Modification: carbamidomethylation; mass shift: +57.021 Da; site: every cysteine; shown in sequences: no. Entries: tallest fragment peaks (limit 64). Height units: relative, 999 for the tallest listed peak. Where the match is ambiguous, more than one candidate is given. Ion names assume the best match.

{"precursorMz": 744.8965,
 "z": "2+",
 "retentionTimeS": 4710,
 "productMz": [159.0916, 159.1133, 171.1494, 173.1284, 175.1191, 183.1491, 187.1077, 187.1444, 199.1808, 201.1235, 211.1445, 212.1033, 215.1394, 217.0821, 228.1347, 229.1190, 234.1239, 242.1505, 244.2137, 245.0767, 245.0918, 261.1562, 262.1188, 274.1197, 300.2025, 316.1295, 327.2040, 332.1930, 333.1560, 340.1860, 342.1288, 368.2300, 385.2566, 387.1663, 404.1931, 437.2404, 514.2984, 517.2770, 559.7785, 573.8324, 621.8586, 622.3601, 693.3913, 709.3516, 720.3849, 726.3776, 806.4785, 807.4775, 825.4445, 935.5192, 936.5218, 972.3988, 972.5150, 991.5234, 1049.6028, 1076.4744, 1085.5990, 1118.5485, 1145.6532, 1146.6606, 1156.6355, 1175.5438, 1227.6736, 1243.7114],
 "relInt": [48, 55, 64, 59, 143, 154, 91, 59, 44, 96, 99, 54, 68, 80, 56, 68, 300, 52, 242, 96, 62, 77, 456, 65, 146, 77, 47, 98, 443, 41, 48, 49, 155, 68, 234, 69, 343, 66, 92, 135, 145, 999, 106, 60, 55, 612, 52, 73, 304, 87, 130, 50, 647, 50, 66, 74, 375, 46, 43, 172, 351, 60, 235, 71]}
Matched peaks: 175.1191 y1 +R | 385.2566 y3 +PI | 514.2984 y4 +E | 726.3776 y6 +PD | 825.4445 y7 +V | 972.5150 y8 +F | 1085.5990 y9 +L | 1156.6355 y10 +A | 1227.6736 y11 +A | 262.1188 b2 +NF | 333.1560 b3 +A | 404.1931 b4 +A | 517.2770 b5 +L | 368.2300 y3-NH3 | 709.3516 y6-NH3 | 245.0918 b2-NH3 | 316.1295 b3-NH3 | 387.1663 b4-NH3 | 234.1239 a2 | 183.1491 internal PI-CO | 211.1445 internal PI | 340.1860 internal EPI
Likeliest peptide: NFAALFVPDEPIR (confidence 0.99)
Chemical formula: C70H105N17O19
Calculated monoisotopic mass: 1487.7773 Da
Matched intensity: 55%
Bonds covered: 9 of 12
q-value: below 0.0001
From protein: U1 small nuclear ribonucleoprotein subunit, putative (EHI_153670, C4LSE9)
Location: 8-20
Species: Entamoeba histolytica
Precursor neutral mass: 1487.778 Da
Order not shown by the fragments: N1-F2, P8-D9, P11-I12
Probable second peptide in the scan: DEPPIEIFTIAGGK, 2+, precursor 743.89. Ions: 245.0767 b2 | 261.1562 y3 | 332.1930 y4 | 342.1288 b3 | 693.3913 y7 | 806.4785 y8 | 935.5192 y9 | 1145.6532 y11

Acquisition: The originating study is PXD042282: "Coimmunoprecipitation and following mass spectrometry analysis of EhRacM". Species sampled: Entamoeba histolytica HM-1:IMSS. Digestion of the proteins employed trypsin. The experiment used Orbitrap Fusion Lumos as its mass spectrometer.